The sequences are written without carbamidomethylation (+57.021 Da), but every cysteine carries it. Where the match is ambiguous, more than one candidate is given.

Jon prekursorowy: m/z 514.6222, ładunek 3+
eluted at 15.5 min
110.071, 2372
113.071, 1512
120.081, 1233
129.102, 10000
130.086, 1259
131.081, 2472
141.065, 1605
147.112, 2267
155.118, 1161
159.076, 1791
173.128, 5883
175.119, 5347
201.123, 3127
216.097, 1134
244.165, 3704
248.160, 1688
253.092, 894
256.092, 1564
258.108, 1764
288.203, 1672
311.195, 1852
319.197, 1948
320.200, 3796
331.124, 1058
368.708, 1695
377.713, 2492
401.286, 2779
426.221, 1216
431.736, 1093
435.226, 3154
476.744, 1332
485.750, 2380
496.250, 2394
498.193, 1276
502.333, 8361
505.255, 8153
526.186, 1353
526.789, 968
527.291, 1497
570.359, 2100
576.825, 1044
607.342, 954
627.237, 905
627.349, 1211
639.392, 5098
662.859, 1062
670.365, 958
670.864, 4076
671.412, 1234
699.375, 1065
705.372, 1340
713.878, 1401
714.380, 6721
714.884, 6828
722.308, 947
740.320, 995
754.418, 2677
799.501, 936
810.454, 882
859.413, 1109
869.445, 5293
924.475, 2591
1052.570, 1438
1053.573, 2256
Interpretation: ISQDADLKTPTKPK
Reliability: 99%
Monoisotopic mass: 1540.8461 Da
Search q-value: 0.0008
Protein: Ankycorbin (RAI14, Q9P0K7)
Position in protein: 241-254
Species: Homo sapiens
Residues the ladder does not order: D4-L7, P10-K12
Ion assignments:
y1-H2O 129.102
y13²⁺ 714.884
a2 173.128
y2 244.165
b2 201.123
y1 147.112
y5 570.359
y1-NH3 130.086
y6 671.412
y12-NH3²⁺ 662.859
y11²⁺ 607.342
y7 799.501

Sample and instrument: The sample derives from Homo sapiens. Digestion: trypsin. Fragment spectra were generated by HCD and measured on Q Exactive.